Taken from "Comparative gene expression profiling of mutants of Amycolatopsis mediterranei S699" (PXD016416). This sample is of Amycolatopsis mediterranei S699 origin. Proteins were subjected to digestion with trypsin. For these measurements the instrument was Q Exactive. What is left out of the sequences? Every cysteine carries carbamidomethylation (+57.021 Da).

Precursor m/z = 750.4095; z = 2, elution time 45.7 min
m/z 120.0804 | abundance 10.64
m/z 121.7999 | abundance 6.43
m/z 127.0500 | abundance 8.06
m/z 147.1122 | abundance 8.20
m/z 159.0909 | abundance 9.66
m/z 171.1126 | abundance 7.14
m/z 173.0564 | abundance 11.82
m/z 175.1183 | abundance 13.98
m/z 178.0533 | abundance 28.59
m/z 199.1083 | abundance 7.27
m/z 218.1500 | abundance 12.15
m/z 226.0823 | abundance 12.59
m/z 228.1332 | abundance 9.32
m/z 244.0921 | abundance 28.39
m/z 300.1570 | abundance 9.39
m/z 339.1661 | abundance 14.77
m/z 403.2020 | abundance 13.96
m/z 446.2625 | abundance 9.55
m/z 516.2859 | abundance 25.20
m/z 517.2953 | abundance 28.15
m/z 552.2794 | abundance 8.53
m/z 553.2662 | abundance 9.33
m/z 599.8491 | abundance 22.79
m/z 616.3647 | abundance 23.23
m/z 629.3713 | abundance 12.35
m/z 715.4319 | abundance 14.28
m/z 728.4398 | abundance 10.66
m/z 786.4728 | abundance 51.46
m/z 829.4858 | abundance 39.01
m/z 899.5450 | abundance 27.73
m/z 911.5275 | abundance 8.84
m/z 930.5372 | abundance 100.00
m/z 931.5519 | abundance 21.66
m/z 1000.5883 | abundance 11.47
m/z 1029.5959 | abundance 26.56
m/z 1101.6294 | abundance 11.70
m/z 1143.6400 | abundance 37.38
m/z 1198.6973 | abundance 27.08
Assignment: ENLNVTTVLLNNR, 0.99
Modifications: none; Elemental formula: C63H110N20O22; Calculated monoisotopic mass: 1498.8104 Da; Error: -3.9 ppm; Matched intensity: 49%; Protein match: Acetolactate synthase I/II/III large subunit (RAM_40515, A0A9R0P5G3); Species: Amycolatopsis mediterranei; Neutral mass: 1498.804 Da
Fragment matches: 175.1183 = y1, 226.0823 = b2-H2O, 228.1332 = int. NL, 244.0921 = b2, 339.1661 = b3-H2O, 403.2020 = y3, 516.2859 = y4, 552.2794 = b5-H2O, 553.2662 = b5-NH3, 629.3713 = y5, 728.4398 = y6, 829.4858 = y7, 930.5372 = y8, 1029.5959 = y9, 1143.6400 = y10
Likely also present: GDEPTTLAVVALDAK (2+), giving 147.1122 = y1, 173.0564 = b2, 218.1500 = y2, 446.2625 = y4, 517.2953 = y5, 616.3647 = y6, 715.4319 = y7, 786.4728 = y8, 1198.6973 = y12